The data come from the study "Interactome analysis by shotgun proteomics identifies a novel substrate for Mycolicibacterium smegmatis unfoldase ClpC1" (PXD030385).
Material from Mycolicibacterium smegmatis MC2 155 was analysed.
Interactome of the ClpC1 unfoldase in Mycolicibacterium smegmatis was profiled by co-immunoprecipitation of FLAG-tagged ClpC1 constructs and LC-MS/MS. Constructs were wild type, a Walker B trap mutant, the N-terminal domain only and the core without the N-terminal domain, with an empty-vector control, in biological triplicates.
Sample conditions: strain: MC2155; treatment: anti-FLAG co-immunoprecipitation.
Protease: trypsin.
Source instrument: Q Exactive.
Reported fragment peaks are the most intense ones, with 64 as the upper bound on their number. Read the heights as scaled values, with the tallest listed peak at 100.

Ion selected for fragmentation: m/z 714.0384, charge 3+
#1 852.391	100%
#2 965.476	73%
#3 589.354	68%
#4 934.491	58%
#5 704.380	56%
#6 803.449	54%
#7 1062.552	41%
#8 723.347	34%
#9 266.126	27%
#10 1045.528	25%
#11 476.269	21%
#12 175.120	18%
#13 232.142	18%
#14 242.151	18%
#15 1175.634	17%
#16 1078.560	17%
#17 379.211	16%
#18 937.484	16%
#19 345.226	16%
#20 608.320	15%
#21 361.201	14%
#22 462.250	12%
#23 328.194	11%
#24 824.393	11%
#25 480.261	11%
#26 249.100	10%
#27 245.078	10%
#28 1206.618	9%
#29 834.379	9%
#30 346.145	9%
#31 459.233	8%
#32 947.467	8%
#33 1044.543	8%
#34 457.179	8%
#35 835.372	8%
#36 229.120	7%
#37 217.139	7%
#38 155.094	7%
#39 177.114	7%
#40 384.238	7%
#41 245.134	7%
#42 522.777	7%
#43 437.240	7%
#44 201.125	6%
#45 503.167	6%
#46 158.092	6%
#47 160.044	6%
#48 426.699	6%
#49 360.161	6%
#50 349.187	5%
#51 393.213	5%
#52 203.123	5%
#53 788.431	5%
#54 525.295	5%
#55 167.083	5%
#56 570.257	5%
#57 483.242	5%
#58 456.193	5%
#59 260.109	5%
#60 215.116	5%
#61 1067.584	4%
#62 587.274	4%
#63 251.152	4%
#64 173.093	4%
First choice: HQLTQDEIIQMVDLMIGR, 0.99
Calculated mass: 2139.0816 Da
Mass error: +5.5 ppm
Explained intensity: 89%
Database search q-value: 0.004
Protein: ATP-dependent Clp protease ATP-binding subunit ClpC1 (clpC1, A0R574)
Residues: 720-737
Observed mass: 2139.093 Da
Residues whose order the peaks leave open: H1-Q2
Fragment assignments: 852.391 b7, 965.476 b8, 589.354 y5, 934.491 y8, 704.380 y6, 803.449 y7, 1062.552 y9, 723.347 b6, 266.126 b2, 1045.528 y9-NH3, 476.269 y4, 175.120 y1, 232.142 y2, 242.151 QL internal, 1175.634 y10, 1078.560 b9, 379.211 b3, 937.484 a8, 345.226 y3, 608.320 b5, 361.201 b3-H2O, 462.250 b4-H2O, 824.393 a7, 480.261 b4, 249.100 b2-NH3, 245.078 DE internal, 1206.618 b10, 834.379 b7-H2O, 346.145 MVD internal, 459.233 MVDL internal, 947.467 b8-H2O, 1044.543 y9-H2O, 835.372 b7-NH3, 229.120 DL internal, 217.139 LM-CO internal, 245.134 LM internal, 522.777 y9-H2O^2+, 201.125 DL-CO internal, 158.092 y1-NH3, 426.699 b7^2+, 360.161 DLM internal, 483.242 b8^2+, 260.109 QM internal, 215.116 y2-NH3